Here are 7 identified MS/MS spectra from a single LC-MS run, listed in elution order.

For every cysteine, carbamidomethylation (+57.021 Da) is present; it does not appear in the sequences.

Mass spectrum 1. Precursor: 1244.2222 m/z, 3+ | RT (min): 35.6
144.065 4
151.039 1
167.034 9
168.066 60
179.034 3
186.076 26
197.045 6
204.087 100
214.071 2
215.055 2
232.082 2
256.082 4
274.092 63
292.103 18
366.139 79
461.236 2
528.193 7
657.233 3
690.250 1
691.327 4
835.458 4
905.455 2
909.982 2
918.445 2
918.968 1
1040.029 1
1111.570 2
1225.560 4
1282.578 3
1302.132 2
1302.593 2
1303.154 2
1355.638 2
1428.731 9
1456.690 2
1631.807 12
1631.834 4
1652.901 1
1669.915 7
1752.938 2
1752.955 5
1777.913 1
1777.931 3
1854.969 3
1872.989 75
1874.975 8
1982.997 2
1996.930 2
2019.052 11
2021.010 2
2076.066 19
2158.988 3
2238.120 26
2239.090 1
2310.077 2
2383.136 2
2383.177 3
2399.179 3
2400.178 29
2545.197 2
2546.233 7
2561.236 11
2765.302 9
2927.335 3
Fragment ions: HexNAc oxonium at 204.087; HexHexNAc oxonium at 366.139; Y1 at 1872.989; NeuAc-H2O oxonium at 274.092; HexNAc-2H2O oxonium at 168.066; Y4 at 2400.178; Y3 at 2238.120; HexNAc-H2O oxonium at 186.076; Y2 at 2076.066; NeuAc oxonium at 292.103; Y1+Fuc at 2019.052; y13 at 1428.731; Y0 at 1669.915; Hex2HexNAc oxonium at 528.193; HexNAc fragment oxonium at 144.065; y6 at 691.327; Y0++ at 835.458; HexHexNAcNeuAc oxonium at 657.233; y4 at 461.236; y8 at 905.455; Y2+Fuc++ at 1111.570
ID: KIPAIN[Glycan:HexNAc4Hex5Fuc1NeuAc1]QTITEANEK selected as M+1
Conf.: 90%
Next best: none

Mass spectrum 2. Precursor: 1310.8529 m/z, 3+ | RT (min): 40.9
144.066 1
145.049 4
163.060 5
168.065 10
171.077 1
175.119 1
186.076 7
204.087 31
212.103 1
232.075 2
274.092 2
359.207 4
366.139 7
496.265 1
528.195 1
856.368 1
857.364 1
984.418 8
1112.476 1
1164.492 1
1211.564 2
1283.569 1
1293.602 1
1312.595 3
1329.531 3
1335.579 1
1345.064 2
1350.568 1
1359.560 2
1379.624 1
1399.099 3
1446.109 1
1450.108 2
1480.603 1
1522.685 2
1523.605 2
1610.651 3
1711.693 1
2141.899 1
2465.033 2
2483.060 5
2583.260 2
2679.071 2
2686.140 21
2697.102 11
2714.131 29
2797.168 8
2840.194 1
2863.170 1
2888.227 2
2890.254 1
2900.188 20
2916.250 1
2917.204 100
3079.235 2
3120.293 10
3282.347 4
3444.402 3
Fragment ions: Y1 at 2917.204; HexNAc oxonium at 204.087; Y0 at 2714.131; HexNAc-2H2O oxonium at 168.065; Y2 at 3120.293; y8 at 984.418; HexHexNAc oxonium at 366.139; HexNAc-H2O oxonium at 186.076; y21 at 2483.060; Y3 at 3282.347; y3 at 359.207; y11 at 1329.531; Y4 at 3444.402; y14 at 1610.651; y13 at 1523.605; y21-H2O at 2465.033; b2 at 232.075; y4 at 496.265; HexNAc fragment oxonium at 144.066; y1 at 175.119; Hex2HexNAc oxonium at 528.195; y15 at 1711.693; int. PN at 212.103; y9 at 1112.476
ID: CAPNFWN[Glycan:HexNAc2Hex5]LTSGHGCQPCACHPSR
Conf.: 90%
Next best: none

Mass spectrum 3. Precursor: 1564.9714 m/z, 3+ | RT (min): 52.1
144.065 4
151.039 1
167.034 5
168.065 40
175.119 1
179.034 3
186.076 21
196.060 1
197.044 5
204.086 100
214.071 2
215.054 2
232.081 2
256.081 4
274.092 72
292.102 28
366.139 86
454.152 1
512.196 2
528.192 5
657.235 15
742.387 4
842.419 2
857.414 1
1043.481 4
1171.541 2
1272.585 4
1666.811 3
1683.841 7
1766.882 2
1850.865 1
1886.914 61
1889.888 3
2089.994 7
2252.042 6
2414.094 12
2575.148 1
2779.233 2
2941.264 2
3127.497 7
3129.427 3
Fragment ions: HexNAc oxonium at 204.086; HexHexNAc oxonium at 366.139; NeuAc-H2O oxonium at 274.092; Y1 at 1886.914; HexNAc-2H2O oxonium at 168.065; NeuAc oxonium at 292.102; HexNAc-H2O oxonium at 186.076; HexHexNAcNeuAc oxonium at 657.235; Y4 at 2414.094; Y2 at 2089.994; Y0 at 1683.841; Y3 at 2252.042; Hex2HexNAc oxonium at 528.192; HexNAc fragment oxonium at 144.065; y8 at 1043.481; y10 at 1272.585; y5 at 742.387; y9 at 1171.541; HexHexNAcFuc oxonium at 512.196; Y0++ at 842.419; y6 at 857.414; y1 at 175.119
ID: LAN[Glycan:HexNAc5Hex6Fuc1NeuAc3]LTQGEDQYYLR selected as M+2
Conf.: 90%
Next best: none

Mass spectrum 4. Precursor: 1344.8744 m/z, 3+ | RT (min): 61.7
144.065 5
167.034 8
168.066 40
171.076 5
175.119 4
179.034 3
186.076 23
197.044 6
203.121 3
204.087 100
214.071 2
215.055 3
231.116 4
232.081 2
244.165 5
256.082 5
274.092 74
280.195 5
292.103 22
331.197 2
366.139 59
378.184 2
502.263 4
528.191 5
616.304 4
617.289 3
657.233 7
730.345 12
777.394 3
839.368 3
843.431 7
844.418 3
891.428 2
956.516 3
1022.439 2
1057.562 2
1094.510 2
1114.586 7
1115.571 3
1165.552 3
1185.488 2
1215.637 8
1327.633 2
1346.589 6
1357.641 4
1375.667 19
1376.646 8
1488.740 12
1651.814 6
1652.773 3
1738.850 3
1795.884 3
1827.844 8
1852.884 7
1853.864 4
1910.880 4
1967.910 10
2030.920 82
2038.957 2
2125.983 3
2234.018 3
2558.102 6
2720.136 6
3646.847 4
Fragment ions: HexNAc oxonium at 204.087; Y1 at 2030.920; NeuAc-H2O oxonium at 274.092; HexHexNAc oxonium at 366.139; HexNAc-2H2O oxonium at 168.066; HexNAc-H2O oxonium at 186.076; NeuAc oxonium at 292.103; Y0 at 1827.844; HexHexNAcNeuAc oxonium at 657.233; Y4 at 2558.102; Y5 at 2720.136; Hex2HexNAc oxonium at 528.191; HexNAc fragment oxonium at 144.065; y1 at 175.119; y6 at 777.394; y14-NH3 at 1652.773; Y2 at 2234.018; y7 at 891.428; y9-H2O at 1057.562
ID: GTFTDCALAN[Glycan:HexNAc4Hex5NeuAc2]MTEQIR
Conf.: 90%
Next best: none

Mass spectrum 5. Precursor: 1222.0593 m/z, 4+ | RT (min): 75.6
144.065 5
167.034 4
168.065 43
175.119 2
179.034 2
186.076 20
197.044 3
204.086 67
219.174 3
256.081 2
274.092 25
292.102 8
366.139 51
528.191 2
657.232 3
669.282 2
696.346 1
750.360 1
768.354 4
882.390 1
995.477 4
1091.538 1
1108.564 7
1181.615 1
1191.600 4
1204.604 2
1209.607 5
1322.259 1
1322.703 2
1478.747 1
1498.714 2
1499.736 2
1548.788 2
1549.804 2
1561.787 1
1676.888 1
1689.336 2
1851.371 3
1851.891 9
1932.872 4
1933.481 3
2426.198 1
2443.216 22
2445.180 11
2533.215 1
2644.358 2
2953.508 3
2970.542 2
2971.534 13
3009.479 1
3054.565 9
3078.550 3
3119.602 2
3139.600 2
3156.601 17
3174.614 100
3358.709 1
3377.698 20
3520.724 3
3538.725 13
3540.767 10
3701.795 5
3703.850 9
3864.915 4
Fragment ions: Y1 at 3174.614; HexNAc oxonium at 204.086; HexHexNAc oxonium at 366.139; HexNAc-2H2O oxonium at 168.065; NeuAc-H2O oxonium at 274.092; Y2 at 3377.698; HexNAc-H2O oxonium at 186.076; Y0 at 2971.534; NeuAc oxonium at 292.102; b10 at 1108.564; b11 at 1209.607; Y4 at 3701.795; HexNAc fragment oxonium at 144.065; b9 at 995.477; b11-H2O at 1191.600; b7 at 768.354; HexHexNAcNeuAc oxonium at 657.232; Y2++ at 1689.336; Hex2HexNAc oxonium at 528.191; y1 at 175.119; b6 at 669.282; b14 13C at 1549.804; b14 at 1548.788; a11 at 1181.615; b10-NH3 at 1091.538; b8 at 882.390; b15 at 1676.888; y5 at 696.346
ID: ESVTDHVNLITPLEKPLQN[Glycan:HexNAc4Hex5NeuAc1]FTLCFR
Conf.: 90%
Next best: none

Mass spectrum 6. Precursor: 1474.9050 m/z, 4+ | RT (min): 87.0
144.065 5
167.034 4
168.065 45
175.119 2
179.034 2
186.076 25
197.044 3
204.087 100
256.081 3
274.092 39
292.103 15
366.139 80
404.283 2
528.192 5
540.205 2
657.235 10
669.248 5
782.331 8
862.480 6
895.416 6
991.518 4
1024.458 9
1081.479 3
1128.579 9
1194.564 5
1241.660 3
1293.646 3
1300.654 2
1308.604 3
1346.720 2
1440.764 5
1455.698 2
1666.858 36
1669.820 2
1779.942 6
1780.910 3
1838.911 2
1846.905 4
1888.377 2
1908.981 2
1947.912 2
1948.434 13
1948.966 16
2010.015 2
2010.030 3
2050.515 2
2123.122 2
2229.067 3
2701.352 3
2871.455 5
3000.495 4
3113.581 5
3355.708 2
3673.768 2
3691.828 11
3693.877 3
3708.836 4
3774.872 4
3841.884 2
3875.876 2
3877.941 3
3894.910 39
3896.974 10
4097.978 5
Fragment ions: HexNAc oxonium at 204.087; HexHexNAc oxonium at 366.139; HexNAc-2H2O oxonium at 168.065; NeuAc-H2O oxonium at 274.092; Y1 at 3894.910; y14 at 1666.858; HexNAc-H2O oxonium at 186.076; NeuAc oxonium at 292.103; Y0 at 3691.828; HexHexNAcNeuAc oxonium at 657.235; b9 at 1024.458; y9 at 1128.579; b7 at 782.331; b8 at 895.416; y7 at 862.480; y15 at 1779.942; Y2 at 4097.978; b11 at 1194.564; HexNAc fragment oxonium at 144.065; y12 at 1440.764; b6 at 669.248; Hex2HexNAc oxonium at 528.192; y8 at 991.518; y17 at 2010.030; b12 at 1308.604; y10 at 1241.660; b10 at 1081.479; b5 at 540.205; y16 at 1908.981; y1 at 175.119; y18 at 2123.122
ID: ADTHDEILEGLNFN[Glycan:HexNAc4Hex5NeuAc2]LTEIPEAQIHEGFQELLR
Conf.: 90%
Next best: none

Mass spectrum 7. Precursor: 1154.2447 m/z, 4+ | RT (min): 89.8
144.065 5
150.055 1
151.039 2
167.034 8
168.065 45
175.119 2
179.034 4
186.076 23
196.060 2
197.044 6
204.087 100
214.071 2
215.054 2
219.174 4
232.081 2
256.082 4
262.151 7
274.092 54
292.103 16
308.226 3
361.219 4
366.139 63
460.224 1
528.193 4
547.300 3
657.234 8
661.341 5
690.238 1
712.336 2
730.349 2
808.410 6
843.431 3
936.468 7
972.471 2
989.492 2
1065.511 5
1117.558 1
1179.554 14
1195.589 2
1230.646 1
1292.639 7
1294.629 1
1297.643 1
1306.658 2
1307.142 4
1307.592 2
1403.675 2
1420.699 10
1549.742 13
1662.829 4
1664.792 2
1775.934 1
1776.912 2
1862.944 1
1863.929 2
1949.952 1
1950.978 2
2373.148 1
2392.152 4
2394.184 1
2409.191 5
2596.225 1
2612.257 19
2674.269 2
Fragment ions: HexNAc oxonium at 204.087; HexHexNAc oxonium at 366.139; NeuAc-H2O oxonium at 274.092; HexNAc-2H2O oxonium at 168.065; HexNAc-H2O oxonium at 186.076; Y1 at 2612.257; NeuAc oxonium at 292.103; y9 at 1179.554; y12 at 1549.742; y11 at 1420.699; HexHexNAcNeuAc oxonium at 657.234; y2 at 262.151; y7 at 936.468; y10 at 1292.639; y6 at 808.410; y5 at 661.341; y8 at 1065.511; HexNAc fragment oxonium at 144.065; Y0 at 2409.191; Hex2HexNAc oxonium at 528.193; y3 at 361.219; y13 at 1662.829; y4 at 547.300; b8-NH3 at 843.431; y1 at 175.119; b7-NH3 at 730.349; b9 at 989.492; b9-NH3 at 972.471; y11-NH3 at 1403.675; y15 at 1862.944; b4 at 460.224; b11 at 1230.646; b10 at 1117.558
ID: MLN[Glycan:HexNAc4Hex5NeuAc2]TSSLLEQLNEQFNWVSR
Conf.: 90%
Next best: none

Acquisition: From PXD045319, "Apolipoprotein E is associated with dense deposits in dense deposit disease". Source species: Homo sapiens. Conditions of this sample: material: laser-microdissected glomeruli (FFPE kidney biopsy); clinical group: dense deposit disease. For digestion, trypsin was used.